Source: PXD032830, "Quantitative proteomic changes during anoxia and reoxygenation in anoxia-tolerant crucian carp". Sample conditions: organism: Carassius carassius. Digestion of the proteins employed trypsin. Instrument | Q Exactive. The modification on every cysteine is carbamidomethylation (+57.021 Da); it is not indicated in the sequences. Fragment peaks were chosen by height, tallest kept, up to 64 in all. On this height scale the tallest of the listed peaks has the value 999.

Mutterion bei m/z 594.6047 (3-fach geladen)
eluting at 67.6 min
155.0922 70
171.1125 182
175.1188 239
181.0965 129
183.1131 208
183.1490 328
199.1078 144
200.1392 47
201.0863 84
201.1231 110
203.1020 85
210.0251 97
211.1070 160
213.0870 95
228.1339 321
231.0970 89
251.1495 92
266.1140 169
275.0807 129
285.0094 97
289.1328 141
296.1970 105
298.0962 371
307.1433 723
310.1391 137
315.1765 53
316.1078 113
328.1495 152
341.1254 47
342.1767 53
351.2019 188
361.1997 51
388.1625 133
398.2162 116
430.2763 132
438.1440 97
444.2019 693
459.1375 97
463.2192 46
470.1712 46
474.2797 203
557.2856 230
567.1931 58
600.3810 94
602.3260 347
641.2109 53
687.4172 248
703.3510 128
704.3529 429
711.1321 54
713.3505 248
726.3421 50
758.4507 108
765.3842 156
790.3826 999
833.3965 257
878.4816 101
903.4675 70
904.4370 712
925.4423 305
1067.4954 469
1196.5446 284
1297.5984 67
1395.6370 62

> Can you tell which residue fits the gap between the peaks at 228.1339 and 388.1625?
The difference is 160.0286, which corresponds to cysteine (C) with carbamidomethylation, residue mass 160.0306.

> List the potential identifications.
#1 INCPTEYAEFLHCK | high, 99%

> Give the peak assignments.
200.1392	a2
211.1070	b2-NH3
228.1339	b2
289.1328	y2-H2O
307.1433	y2
310.1391	internal PTE-H2O
328.1495	internal PTE
388.1625	b3
398.2162	internal FLH
444.2019	y3
557.2856	y4
704.3529	y5
833.3965	y6
904.4370	y7
1067.4954	y8
1196.5446	y9
1297.5984	y10

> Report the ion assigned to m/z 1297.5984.
Peak m/z 1297.5984 -> y10: the last 10 residues (TEYAEFLHCK), charge 1+.